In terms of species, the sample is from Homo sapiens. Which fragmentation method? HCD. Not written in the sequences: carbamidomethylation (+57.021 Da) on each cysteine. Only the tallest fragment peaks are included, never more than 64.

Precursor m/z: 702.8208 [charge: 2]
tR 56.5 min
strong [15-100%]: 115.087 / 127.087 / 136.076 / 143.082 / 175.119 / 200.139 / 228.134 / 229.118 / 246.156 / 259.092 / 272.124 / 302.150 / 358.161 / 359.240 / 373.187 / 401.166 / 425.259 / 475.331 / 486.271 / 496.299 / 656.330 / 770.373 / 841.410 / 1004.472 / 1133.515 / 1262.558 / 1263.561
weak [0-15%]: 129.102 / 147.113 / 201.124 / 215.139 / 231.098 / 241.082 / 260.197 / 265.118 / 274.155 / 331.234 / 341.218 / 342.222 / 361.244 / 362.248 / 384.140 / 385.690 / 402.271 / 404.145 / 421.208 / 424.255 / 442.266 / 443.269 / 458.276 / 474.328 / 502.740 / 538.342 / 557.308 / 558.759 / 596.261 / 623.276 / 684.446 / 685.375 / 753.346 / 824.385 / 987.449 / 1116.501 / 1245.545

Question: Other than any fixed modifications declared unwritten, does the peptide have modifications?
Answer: Yes, carbamylation on the N-terminus.

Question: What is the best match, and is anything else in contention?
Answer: (+43.01)-VEEYANCHLAR (very strong)

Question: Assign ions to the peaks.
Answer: 175.119 (y1+ +R); 246.156 (y2+ +A); 359.240 (y3+ +L); 496.299 (y4+ +H); 656.330 (y5+ +C); 770.373 (y6+ +N); 385.690 (y6++); 841.410 (y7+ +A); 421.208 (y7++); 1004.472 (y8+ +Y); 502.740 (y8++); 1133.515 (y9+ +E); 1262.558 (y10+ +E); 143.082 (b1+ +(+43.01)-V); 272.124 (b2+ +E); 401.166 (b3+ +E); 753.346 (y6-NH3+); 824.385 (y7-NH3+); 987.449 (y8-NH3+); 115.087 (a1+); 231.098 (internal-EE-CO); 241.082 (internal-EE-H2O); 259.092 (internal-EE); 136.076 (Y immonium); 1263.561 (y10+ iso1)

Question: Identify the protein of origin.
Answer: Serotransferrin (TF, P02787), residues 590 to 600.